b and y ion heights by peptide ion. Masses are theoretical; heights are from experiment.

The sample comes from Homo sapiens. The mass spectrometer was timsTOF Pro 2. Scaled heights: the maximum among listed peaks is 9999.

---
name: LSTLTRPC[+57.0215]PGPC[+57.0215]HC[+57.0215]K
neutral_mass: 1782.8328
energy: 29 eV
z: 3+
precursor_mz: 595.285
ms2:
  792.3656: 9999  # y13²⁺
  835.8817: 7294  # y14²⁺
  428.1837: 5776  # y7²⁺
  465.2473: 5576  # b8²⁺
  741.8418: 4917  # y12²⁺
  685.2997: 4467  # y11²⁺
  444.2024: 3935  # y3
  819.3709: 3894  # b14²⁺
  307.1435: 3115  # y2
  302.1711: 2951  # b3
  758.3073: 2910  # y6
  701.2858: 2868  # y5
  1112.4434: 2827  # y9
  415.2551: 2500  # b4
  604.2330: 2500  # y4
  739.3556: 2418  # b13²⁺
  855.3600: 2090  # y7

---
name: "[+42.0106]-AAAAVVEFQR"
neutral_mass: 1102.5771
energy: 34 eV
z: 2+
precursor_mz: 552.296
ms2:
  678.3569: 9999  # y5
  777.4254: 9330  # y6
  848.4625: 4731  # y7
  579.2885: 4697  # y4
  426.2347: 4094  # b5
  303.1775: 3423  # y2
  256.1292: 3222  # b3
  450.2459: 3222  # y3
  919.4996: 2013  # y8
  327.1663: 1846  # b4
  990.5367: 1343  # y9

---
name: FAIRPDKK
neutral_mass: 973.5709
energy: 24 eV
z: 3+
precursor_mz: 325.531
ms2:
  414.2585: 9999  # y7²⁺
  390.2347: 7231  # y3
  414.7400: 7231  # b7²⁺
  756.4727: 6616  # y6
  378.7400: 6230  # y6²⁺
  487.2875: 5229  # y4
  275.2078: 4077  # y2
  827.5098: 3308  # y7
  643.3886: 3000  # y5

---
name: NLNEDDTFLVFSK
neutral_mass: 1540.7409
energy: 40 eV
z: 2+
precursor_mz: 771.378
ms2:
  234.1448: 9999  # y2
  593.3657: 6928  # y5
  228.1343: 6752  # b2
  1200.5782: 6752  # y10
  1314.6212: 6576  # y11
  381.2133: 6054  # y3
  1161.5422: 5878  # b10
  841.4818: 5615  # y7
  1071.5356: 5615  # y9
  956.5088: 5087  # y8
  480.2816: 4824  # y4
  471.2198: 4736  # b4
  740.4341: 4384  # y6
  701.2737: 3947  # b6
  586.2467: 3596  # b5
  1062.4739: 2018  # b9

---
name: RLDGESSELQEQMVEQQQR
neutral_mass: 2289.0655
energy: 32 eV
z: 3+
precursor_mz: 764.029
ms2:
  874.3901: 9999  # b8
  622.7913: 8959  # b11²⁺
  688.3373: 6562  # y5
  431.2361: 5834  # y3
  652.3066: 5834  # y10²⁺
  918.4462: 5746  # y7
  752.3408: 5654  # b13²⁺
  494.2407: 5566  # b9²⁺
  459.7267: 5522  # y7²⁺
  394.2065: 5473  # y6²⁺
  559.2947: 5473  # y4
  953.4340: 5248  # y16²⁺
  523.7560: 5068  # y8²⁺
  987.4742: 4523  # b9
  303.1775: 4072  # y2
  686.8206: 4072  # b12²⁺
  1115.5327: 3755  # b10
  558.2700: 3530  # b10²⁺
  1175.5474: 3440  # y9
  787.4057: 3076  # y6
  801.8751: 3076  # b14²⁺
  658.3155: 3032  # b6
  1046.5048: 3032  # y8
  745.3475: 2942  # b7
  588.2773: 2715  # y9²⁺
  866.3964: 2624  # b15²⁺
  1372.6339: 2578  # b12
  1503.6744: 2444  # b13
  385.2194: 2398  # b3
  1303.6060: 2171  # y10
  1244.5753: 2036  # b11
  994.4549: 1720  # b17²⁺
  930.4257: 1538  # b16²⁺
  571.2834: 407  # b5

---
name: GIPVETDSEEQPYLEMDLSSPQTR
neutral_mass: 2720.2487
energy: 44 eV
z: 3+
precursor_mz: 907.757
ms2:
  588.3100: 9999  # y5
  675.3420: 9999  # y6
  367.2340: 8749  # b4
  1163.5361: 7499  # y10
  1113.4969: 6943  # y19²⁺
  768.8718: 6528  # y13²⁺
  903.4531: 5834  # y8
  1178.0183: 5834  # y20²⁺
  501.2780: 5346  # y4
  1034.4935: 4860  # y9
  1445.6431: 4860  # b13
  788.4261: 4792  # y7
  928.4258: 4443  # b9
  597.3243: 4096  # b6
  1057.4684: 2221  # b10
  1185.5270: 2221  # b11
  1276.6201: 764  # y11